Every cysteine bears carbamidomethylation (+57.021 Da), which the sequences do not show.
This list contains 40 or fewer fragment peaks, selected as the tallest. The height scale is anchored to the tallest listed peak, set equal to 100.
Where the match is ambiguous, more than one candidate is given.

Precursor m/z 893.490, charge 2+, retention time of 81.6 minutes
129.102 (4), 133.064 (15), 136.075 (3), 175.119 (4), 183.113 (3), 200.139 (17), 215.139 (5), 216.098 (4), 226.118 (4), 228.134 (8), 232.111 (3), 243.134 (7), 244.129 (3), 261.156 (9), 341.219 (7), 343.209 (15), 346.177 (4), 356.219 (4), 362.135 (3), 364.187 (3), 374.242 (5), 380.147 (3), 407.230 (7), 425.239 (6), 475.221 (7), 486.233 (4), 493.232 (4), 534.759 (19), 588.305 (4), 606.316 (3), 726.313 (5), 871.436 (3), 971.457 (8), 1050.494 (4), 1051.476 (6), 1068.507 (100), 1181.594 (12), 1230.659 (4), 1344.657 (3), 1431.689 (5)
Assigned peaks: y1-H2O at 129.10; a2 at 200.14; b2 at 228.13; y2-NH3 at 244.13; y2 at 261.16; b3 at 341.22; y3 at 374.24; y11 at 1230.66
Putative peptide: NLLSQNADKVETVINK
Posterior probability: 0.90
Formula: C76H132N22O27; Calculated monoisotopic mass: 1784.9632 Da; Bond coverage: 5 of 15; Organism: Mycobacterium tuberculosis; Residues whose order the peaks leave open: N1-L2, S4-Q5, N6-V13, N15-K16
Looks chimeric with: ELLSYLPPNNSTDAPR, charge 2, m/z 893.95; its peaks: y1 at 175.12; b2 at 243.13; y3 at 343.21; b3 at 356.22; b5 at 606.32; y9 at 971.46; y10 at 1068.51; y11 at 1181.59; y12 at 1344.66; y13 at 1431.69

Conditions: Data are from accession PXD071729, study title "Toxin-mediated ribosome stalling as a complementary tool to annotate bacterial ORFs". The analysed material came from Mycobacterium tuberculosis H37Rv. The protein sample was treated with trypsin for digestion. Run on Orbitrap Eclipse.